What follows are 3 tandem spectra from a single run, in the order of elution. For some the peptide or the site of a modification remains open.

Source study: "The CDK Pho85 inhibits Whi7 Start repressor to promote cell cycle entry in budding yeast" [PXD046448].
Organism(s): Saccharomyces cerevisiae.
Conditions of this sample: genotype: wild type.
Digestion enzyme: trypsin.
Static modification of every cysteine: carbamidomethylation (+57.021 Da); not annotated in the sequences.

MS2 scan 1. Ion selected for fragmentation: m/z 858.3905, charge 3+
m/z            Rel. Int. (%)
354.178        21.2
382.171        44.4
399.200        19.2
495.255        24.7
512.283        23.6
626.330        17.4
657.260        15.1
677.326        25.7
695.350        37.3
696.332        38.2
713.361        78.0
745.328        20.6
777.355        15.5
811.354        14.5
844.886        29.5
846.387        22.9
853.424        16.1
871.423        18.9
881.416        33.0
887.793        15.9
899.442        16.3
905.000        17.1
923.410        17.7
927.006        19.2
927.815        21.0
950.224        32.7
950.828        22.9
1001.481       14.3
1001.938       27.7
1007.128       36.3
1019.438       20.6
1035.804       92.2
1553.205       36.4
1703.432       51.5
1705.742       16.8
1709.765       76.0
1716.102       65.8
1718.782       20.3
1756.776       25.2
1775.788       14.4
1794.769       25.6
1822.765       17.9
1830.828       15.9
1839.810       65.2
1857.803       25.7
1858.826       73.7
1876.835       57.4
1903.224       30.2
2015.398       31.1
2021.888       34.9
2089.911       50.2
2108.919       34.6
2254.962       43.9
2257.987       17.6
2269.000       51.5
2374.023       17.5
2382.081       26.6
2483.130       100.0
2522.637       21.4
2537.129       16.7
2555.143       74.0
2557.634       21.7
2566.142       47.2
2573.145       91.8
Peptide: unknown

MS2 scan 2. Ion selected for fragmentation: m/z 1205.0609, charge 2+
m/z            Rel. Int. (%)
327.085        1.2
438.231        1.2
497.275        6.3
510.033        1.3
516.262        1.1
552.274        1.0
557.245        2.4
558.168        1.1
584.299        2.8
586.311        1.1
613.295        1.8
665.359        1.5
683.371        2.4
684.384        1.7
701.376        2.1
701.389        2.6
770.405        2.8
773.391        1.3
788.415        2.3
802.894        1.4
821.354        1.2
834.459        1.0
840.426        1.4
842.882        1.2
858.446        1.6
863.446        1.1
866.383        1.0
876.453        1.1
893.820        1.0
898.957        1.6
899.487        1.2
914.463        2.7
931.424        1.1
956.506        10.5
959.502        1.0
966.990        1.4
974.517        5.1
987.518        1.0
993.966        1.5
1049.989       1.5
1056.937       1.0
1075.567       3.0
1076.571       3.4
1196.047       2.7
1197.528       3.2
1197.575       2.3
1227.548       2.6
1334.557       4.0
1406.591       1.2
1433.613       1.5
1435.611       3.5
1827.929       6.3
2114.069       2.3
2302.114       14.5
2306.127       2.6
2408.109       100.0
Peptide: unidentified

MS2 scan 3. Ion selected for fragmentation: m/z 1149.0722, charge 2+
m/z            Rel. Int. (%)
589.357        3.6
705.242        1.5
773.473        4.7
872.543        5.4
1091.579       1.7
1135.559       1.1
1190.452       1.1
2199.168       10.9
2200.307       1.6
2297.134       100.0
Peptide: TQSTQENS[+79.9663]LQEVVAIDTLLK
How sure: 20%
Lower-ranked matches: TQS[+79.9663]TQENSLQEVVAIDTLLK [15%]; TQST[+79.9663]QENSLQEVVAIDTLLK [10%]; T[+79.9663]QSTQENSLQEVVAIDTLLK [10%]
The fragments leave the site open.
Identified fragments (best match):
y(5)	589.357
y(7)	773.473
y(8)	872.543
precursor	2297.134